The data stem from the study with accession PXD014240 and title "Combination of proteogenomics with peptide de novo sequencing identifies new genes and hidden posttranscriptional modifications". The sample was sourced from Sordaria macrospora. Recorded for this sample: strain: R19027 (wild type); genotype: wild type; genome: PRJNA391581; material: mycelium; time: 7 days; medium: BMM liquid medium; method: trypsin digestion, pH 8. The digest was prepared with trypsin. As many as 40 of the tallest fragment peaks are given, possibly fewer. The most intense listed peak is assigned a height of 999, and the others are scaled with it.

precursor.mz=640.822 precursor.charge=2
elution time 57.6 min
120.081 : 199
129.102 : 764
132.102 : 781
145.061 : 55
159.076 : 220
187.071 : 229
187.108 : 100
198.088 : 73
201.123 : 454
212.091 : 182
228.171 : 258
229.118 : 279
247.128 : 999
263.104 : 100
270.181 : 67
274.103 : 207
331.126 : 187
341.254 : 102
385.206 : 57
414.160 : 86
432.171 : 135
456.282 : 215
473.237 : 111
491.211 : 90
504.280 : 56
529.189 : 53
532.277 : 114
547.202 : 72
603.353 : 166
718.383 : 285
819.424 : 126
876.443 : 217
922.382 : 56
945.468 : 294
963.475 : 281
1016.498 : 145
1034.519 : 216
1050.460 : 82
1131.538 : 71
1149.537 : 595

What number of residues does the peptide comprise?
It contains 12 residues.

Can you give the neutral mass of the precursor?
(m/z − 1.00728) × 2 = 1279.629 Da.

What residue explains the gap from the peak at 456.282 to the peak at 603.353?
Here the gap is 147.071, a match for phenylalanine (F) with its residue mass of 147.068.

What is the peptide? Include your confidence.
VKLDFDTGSADL 99%

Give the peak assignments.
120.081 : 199 [F immonium]
129.102 : 764 [?]
132.102 : 781 [y1]
145.061 : 55 [internal GS]
159.076 : 220 [internal TG]
187.071 : 229 [internal AD]
187.108 : 100 [?]
198.088 : 73 [?]
201.123 : 454 [?]
212.091 : 182 [?]
228.171 : 258 [b2]
229.118 : 279 [y2-H2O]
247.128 : 999 [y2]
263.104 : 100 [internal DF]
270.181 : 67 [?]
274.103 : 207 [internal DTG]
331.126 : 187 [internal GSAD]
341.254 : 102 [b3]
385.206 : 57 [?]
414.160 : 86 [?]
432.171 : 135 [?]
456.282 : 215 [b4]
473.237 : 111 [b9-H2O 2+]
491.211 : 90 [internal LDFD]
504.280 : 56 [internal KLDF]
529.189 : 53 [?]
532.277 : 114 [?]
547.202 : 72 [?]
603.353 : 166 [b5]
718.383 : 285 [b6]
819.424 : 126 [b7]
876.443 : 217 [b8]
922.382 : 56 [y9-H2O]
945.468 : 294 [b9-H2O]
963.475 : 281 [b9]
1016.498 : 145 [b10-H2O]
1034.519 : 216 [b10]
1050.460 : 82 [?]
1131.538 : 71 [b11-H2O]
1149.537 : 595 [b11]

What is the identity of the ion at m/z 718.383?
The peak at m/z 718.383 is assigned to b6, which represents the first 6 residues (VKLDFD), charge 1+.

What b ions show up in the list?
b2, b3, b4, b5, b6, b7, b8, b9, b10 and b11.

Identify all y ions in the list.
y1 and y2.

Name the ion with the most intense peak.
The peak at m/z 247.128 is assigned to y2, which represents the last 2 residues (DL), charge 1+.